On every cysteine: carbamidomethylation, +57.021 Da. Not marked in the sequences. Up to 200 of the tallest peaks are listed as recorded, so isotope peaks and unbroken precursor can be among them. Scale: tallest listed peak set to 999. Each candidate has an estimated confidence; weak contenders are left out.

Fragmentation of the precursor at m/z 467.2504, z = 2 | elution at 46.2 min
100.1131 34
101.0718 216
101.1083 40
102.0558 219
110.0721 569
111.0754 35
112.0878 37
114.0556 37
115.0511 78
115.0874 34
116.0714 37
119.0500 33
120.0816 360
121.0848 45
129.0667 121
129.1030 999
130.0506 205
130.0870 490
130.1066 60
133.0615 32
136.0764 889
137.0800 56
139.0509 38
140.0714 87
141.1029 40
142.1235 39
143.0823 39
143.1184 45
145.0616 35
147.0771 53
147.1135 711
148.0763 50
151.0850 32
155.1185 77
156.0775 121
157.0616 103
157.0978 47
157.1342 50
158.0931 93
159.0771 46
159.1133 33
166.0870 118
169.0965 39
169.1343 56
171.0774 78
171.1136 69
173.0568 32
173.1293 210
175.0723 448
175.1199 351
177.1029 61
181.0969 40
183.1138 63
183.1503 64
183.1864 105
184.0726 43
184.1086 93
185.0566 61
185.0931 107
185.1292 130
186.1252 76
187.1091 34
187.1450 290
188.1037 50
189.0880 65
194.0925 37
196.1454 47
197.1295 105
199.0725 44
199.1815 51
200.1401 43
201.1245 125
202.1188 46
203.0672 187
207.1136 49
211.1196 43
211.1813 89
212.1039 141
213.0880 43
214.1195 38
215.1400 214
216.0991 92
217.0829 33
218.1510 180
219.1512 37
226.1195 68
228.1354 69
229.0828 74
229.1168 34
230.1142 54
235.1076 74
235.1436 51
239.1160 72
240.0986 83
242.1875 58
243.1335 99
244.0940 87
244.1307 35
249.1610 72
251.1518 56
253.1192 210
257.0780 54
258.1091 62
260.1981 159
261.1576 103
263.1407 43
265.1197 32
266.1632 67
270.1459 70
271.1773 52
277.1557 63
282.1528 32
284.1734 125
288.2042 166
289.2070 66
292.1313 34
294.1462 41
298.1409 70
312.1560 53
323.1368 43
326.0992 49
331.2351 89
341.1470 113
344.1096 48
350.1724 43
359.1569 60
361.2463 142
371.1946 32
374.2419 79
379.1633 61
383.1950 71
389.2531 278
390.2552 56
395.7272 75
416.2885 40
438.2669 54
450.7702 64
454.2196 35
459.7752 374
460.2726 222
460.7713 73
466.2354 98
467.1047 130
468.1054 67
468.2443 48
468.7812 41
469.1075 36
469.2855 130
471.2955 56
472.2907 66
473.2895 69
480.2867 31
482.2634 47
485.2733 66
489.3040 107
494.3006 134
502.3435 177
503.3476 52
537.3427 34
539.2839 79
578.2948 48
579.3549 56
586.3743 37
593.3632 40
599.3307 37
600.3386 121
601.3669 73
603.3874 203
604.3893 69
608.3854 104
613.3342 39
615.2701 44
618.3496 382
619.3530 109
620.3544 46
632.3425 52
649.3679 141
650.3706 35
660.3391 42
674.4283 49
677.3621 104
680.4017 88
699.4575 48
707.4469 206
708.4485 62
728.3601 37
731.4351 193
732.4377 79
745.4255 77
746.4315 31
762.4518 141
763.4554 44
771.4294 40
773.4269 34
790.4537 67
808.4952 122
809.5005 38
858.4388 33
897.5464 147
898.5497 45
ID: DSLEQTLK (prob. 99%)
Modifications: none
Monoisotopic mass: 932.4815 Da
Mass error: +5.1 ppm
Explained intensity: 25%
Cleavages seen: 6 of 7
Measured neutral mass: 932.486 Da
Stretches of unproven order: D1-S2
Peaks accounted for: y1-H2O 129.1030, y1 147.1135, y1-NH3 130.0870, a2 175.0723, y5 618.3496, Imm-E 102.0558, Imm-Q 101.0718, y6 731.4351, b2 203.0672, y2 260.1981, y3 361.2463, y5-H2O 600.3386, internal EQT-H2O 341.1470, y5 iso1 619.3530, y4 489.3040, y6 iso1 732.4377, b3-H2O 298.1409, b2-H2O 185.0566, y1-H2O iso1 130.1066, internal EQT 359.1569, y4-H2O 471.2955, y5 iso2 620.3544, Imm-K 101.1083, internal LEQ 371.1946
Further peaks fit a co-eluting peptide: IKNEQDATLTLR, 3+, precursor 467.93. Ions: y1 175.1199, b2 242.1875, y2 288.2042, y3 389.2531, b4 485.2733, y5 603.3874, b5 613.3342, b6 728.3601

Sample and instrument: The sample under study is from Candida albicans. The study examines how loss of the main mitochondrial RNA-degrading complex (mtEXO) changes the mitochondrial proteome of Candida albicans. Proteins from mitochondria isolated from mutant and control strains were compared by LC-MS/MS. Isolated mitochondria; filter-aided sample preparation with trypsin digestion on 30 kDa spin filters; LC-MS/MS on an LTQ Orbitrap Elite. Conditions of this sample: material: isolated mitochondria; extract: FASP trypsin digest. Peptides were produced with trypsin as the protease. Instrument: LTQ Orbitrap Elite, HCD.